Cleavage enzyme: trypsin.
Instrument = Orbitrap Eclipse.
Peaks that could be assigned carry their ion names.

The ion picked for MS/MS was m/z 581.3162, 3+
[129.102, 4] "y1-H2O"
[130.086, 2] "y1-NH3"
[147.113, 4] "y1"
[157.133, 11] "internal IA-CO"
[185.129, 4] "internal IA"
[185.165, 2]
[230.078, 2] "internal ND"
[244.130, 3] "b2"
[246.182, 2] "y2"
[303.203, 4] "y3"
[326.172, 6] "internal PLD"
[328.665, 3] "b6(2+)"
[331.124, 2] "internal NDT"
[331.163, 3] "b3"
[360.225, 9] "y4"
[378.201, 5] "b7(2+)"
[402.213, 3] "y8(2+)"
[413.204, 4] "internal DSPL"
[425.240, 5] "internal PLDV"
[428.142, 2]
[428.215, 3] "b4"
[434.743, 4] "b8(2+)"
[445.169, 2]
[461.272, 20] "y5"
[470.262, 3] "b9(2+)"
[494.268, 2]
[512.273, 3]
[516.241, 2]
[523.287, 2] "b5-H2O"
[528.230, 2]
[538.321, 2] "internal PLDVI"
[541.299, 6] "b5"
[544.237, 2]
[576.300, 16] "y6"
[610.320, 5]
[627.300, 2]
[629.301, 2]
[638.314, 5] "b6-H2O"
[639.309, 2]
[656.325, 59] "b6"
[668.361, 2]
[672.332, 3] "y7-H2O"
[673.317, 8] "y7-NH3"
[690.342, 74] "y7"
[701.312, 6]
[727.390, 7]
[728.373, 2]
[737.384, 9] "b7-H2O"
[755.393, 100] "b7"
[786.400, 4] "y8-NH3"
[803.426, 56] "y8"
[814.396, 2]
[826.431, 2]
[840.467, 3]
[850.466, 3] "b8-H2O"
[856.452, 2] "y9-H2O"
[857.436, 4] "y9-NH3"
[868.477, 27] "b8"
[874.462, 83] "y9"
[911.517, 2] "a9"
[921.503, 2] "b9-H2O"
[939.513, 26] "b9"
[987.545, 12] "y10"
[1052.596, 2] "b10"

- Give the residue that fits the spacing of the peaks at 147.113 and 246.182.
  Subtraction gives 99.069, which matches the residue mass of valine (V) (99.068).

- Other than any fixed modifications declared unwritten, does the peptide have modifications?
  Nope.

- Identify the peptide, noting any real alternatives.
  KDSPLDVIAINDTGGVK
Match confidence: firm, 99%
Other candidates: nothing close

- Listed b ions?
  b2, b3, b4, b5, b6, b7, b8, b9 and b10.